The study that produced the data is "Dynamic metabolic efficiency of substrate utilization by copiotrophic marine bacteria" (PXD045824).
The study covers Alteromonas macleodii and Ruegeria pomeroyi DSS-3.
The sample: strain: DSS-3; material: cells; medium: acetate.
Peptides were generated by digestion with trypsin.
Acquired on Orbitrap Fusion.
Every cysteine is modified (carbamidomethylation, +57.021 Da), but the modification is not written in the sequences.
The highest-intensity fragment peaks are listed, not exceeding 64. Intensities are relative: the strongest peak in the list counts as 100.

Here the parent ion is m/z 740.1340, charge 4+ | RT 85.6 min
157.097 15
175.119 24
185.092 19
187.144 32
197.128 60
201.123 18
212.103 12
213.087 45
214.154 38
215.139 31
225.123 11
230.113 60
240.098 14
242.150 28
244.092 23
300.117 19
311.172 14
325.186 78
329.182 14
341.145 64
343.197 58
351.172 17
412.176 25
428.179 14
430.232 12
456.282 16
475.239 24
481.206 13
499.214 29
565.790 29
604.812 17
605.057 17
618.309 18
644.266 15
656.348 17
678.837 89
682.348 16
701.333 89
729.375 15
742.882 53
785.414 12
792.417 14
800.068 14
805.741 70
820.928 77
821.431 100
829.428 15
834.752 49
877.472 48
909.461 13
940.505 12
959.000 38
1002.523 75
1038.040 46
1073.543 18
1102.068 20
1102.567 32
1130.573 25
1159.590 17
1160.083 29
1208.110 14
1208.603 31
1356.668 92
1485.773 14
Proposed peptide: LTQLSPDQASYIGVKPEGPFKPEHYR
Certainty: high
Mods: none | Precursor mass error: -0.5 ppm | Share of listed intensity explained: 89% | Cleavages seen: 21 of 25 | Protein: Adenosylhomocysteinase (ahcY, Q5LLR0) | Protein positions: 436-461 | Species: Ruegeria pomeroyi | Measured neutral mass: 2956.507 Da
Peak labels: int GV = 157.10; y1 = 175.12; int SP = 185.09; a2 = 187.14; b2-18 = 197.13; int LS = 201.12; int TQ-18 = 212.10; int PD = 213.09; int QL-28 = 214.15; b2 = 215.14; int TQ = 230.11; int QL = 242.15; int DQ = 244.09; int SPD = 300.12; int QLS-18 = 311.17; b3-18 = 325.19; int QLS = 329.18; int PDQ = 341.15; b3 = 343.20; y5^2 = 351.17; int SPDQ = 428.18; int TQLS = 430.23; b4 = 456.28; y3 = 475.24; int PDQAS = 499.21; y9^2 = 565.79; y11^2 = 678.84; y5 = 701.33; y12^2 = 742.88; b22^3 = 785.41; y13^2 = 792.42; y21^3 = 805.74; y14^2 = 820.93; y14^2 13C = 821.43; y6 = 829.43; y22^3 = 834.75; y15^2 = 877.47; y16^2 = 959.00; y17^2 = 1002.52; y18^2 = 1038.04; y8 = 1073.54; y19^2 = 1102.07; y19^2 13C = 1102.57; y9 = 1130.57; y20^2 = 1159.59; y20^2 13C = 1160.08; y21^2 = 1208.11; y21^2 13C = 1208.60; y11 = 1356.67